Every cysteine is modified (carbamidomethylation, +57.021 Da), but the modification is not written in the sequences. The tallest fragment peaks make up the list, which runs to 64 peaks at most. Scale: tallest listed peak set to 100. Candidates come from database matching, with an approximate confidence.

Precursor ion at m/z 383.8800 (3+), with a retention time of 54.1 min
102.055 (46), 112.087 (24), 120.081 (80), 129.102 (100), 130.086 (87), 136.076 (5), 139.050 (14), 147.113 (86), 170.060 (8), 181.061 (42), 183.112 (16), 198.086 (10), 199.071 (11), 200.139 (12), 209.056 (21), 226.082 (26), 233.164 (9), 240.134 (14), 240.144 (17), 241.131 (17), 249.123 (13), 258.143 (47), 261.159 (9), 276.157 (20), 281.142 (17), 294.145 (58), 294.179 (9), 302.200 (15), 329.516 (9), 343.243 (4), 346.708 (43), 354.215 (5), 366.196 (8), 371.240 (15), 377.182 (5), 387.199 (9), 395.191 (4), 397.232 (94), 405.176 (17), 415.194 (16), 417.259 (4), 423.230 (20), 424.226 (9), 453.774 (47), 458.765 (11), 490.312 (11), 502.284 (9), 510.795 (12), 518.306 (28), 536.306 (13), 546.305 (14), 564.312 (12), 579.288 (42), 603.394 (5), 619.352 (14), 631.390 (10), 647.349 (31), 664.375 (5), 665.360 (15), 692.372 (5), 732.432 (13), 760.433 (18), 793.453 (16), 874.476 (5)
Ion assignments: 147.113 is y1+ | 276.157 is y2+ | 536.306 is y4+ | 346.708 is y5++ | 793.453 is y6+ | 397.232 is y6++ | 453.774 is y7++ | 510.795 is y8++ | 874.476 is b7+ | 129.102 is y1-H2O+ | 130.086 is y1-NH3+ | 258.143 is y2-H2O+ | 502.284 is y8-NH3++ | 226.082 is b2-H2O+ | 102.055 is a1+ | 233.164 is int. LF-CO | 261.159 is int. LF | 371.240 is int. LTR | 417.259 is int. RLF | 518.306 is int. TRLF | 546.305 is int. RLFE | 112.087 is Imm-R-NH3 | 120.081 is Imm-F
Possible sequences:
  ENLTRLFEK (99%)
Chemical formula: C51H84N14O16 | Calculated mass: 1148.6190 Da | Precursor mass error: -0.7 ppm | Intensity explained: 58% | Bonds covered: 7 of 8 | From protein: Transcription elongation factor SPT6 (SUPT6H, Q7KZ85) | Protein positions: 411-419 | Species: Homo sapiens | Residues whose order the peaks leave open: L6-F7

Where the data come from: Species sampled: Homo sapiens. Enzyme: trypsin. The data were collected using HCD fragmentation.